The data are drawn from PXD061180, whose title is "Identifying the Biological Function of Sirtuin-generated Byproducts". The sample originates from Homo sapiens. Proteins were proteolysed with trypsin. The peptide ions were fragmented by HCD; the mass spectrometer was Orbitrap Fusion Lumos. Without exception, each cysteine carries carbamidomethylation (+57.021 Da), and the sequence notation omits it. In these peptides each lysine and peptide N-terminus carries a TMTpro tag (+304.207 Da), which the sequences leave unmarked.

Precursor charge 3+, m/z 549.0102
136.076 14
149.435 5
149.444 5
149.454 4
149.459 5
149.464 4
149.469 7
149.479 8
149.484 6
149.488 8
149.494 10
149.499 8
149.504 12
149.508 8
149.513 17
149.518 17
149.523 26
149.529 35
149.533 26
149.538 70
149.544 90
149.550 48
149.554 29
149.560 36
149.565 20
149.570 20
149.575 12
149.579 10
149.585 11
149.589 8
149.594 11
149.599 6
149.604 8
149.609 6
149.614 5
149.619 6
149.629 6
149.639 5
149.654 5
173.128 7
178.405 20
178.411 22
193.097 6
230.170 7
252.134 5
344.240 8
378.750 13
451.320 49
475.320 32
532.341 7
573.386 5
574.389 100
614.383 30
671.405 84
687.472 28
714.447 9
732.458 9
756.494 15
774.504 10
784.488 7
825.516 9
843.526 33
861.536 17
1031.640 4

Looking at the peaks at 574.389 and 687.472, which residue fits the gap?
The separation is 113.083, consistent with leucine or isoleucine (L/I) at residue mass 113.084.

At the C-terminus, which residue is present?
Residue: lysine (K).

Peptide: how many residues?
10 residues in total.

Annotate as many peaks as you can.
574.389 [b3], 671.405 [y3], 451.320 [y1], 843.526 [b6-18], 475.320 [b2], 614.383 [y2], 687.472 [b4], 861.536 [b6], 756.494 [b5-18], 136.076 [Imm-Y], 774.504 [b5], 784.488 [y4], 1031.640 [b8]

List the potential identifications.
GLVLSSIGYK (99%)

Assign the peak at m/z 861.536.
The peak at m/z 861.536 comes from b6, that is, the first 6 residues (GLVLSS), charge 1+.

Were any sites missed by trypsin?
The peptide contains none.

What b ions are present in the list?
b2, b3, b4, b5, b6 and b8.